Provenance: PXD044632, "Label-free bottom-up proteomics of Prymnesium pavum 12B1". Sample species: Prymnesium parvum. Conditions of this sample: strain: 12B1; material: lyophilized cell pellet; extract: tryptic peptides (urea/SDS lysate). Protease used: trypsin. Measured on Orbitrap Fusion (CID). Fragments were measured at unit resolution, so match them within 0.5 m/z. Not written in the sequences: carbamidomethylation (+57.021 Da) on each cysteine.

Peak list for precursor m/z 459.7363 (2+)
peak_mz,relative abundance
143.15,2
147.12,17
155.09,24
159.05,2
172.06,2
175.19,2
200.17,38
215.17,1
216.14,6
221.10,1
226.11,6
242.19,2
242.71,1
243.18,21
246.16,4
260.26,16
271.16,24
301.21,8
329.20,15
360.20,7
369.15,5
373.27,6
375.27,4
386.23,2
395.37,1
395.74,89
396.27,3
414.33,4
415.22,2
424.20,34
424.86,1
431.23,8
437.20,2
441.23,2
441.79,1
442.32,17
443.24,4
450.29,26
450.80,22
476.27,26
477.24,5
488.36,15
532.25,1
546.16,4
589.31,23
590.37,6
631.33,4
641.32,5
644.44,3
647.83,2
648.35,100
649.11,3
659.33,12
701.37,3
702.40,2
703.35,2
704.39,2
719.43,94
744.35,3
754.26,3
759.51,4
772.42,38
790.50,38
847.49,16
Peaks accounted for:
mz,ion
147.12,y1
200.17,b3
243.18,y2-17 or a4
260.26,y2
271.16,b4
360.20,y6^2+
373.27,y3
395.74,y7^2+
424.20,y8^2+
431.23,b5
450.80,p-18^2+
488.36,y4
546.16,b6
641.32,b7-18
648.35,y5
659.33,b7
701.37,y6-18
719.43,y6
772.42,b8
790.50,y7
847.49,y8
Candidate peptides:
1) AGAACDIIK (prob. 0.99)
Elemental formula: C38H67N11O13S
Mass error: -6.5 ppm
Share of listed intensity explained: 72%
Bond coverage: 8 of 8
Organism: Prymnesium parvum
Measured neutral mass: 917.458 Da